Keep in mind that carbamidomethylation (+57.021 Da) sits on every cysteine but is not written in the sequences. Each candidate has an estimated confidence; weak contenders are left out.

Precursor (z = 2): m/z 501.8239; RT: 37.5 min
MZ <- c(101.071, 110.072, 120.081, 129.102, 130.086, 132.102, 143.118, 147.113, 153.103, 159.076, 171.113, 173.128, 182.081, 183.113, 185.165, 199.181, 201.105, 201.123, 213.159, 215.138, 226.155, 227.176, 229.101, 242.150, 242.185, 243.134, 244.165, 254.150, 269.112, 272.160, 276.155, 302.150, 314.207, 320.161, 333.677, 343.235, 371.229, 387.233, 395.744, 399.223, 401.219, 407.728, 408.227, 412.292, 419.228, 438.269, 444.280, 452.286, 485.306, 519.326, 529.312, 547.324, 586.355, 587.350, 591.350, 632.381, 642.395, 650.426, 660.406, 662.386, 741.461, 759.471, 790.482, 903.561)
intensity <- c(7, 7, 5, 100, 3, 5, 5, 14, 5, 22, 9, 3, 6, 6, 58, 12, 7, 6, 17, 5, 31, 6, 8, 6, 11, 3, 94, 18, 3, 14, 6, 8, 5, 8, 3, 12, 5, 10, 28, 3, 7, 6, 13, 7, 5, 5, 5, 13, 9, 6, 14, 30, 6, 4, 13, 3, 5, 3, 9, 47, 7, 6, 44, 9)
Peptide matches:
  VLKAFTVPK	high, 99%
Formula: C49H83N11O11; Error: +5.9 ppm; Cleavages seen: 8 of 8; Protein match: Transcriptional activator Myb (MYB, P10242); Taxon: Homo sapiens; Stretches of unproven order: none
Fragment assignments: 120.081 -> imm F | 129.102 -> y(1)-H2O | 130.086 -> y(1)-NH3 | 147.113 -> y(1) | 173.128 -> internal TV-CO | 183.113 -> internal TV-H2O | 185.165 -> a(2) | 201.123 -> internal TV | 213.159 -> b(2) | 226.155 -> y(2)-H2O | 242.185 -> internal LK | 244.165 -> y(2) | 302.150 -> internal AFT-H2O | 320.161 -> internal AFT | 343.235 -> y(3) | 387.233 -> y(7)-NH3²⁺ | 395.744 -> y(7)²⁺ | 412.292 -> b(4) | 419.228 -> internal AFTV | 444.280 -> y(4) | 452.286 -> y(8)²⁺ | 591.350 -> y(5) | 642.395 -> b(6)-H2O | 660.406 -> b(6) | 662.386 -> y(6) | 741.461 -> b(7)-H2O | 759.471 -> b(7) | 790.482 -> y(7) | 903.561 -> y(8)

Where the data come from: This one is from Homo sapiens. Recorded for this sample: strain: SUP-B15; material: cells; extract: HLA class I bound peptides (immunoprecipitation); method: Q Exactive. Fragmentation method: HCD.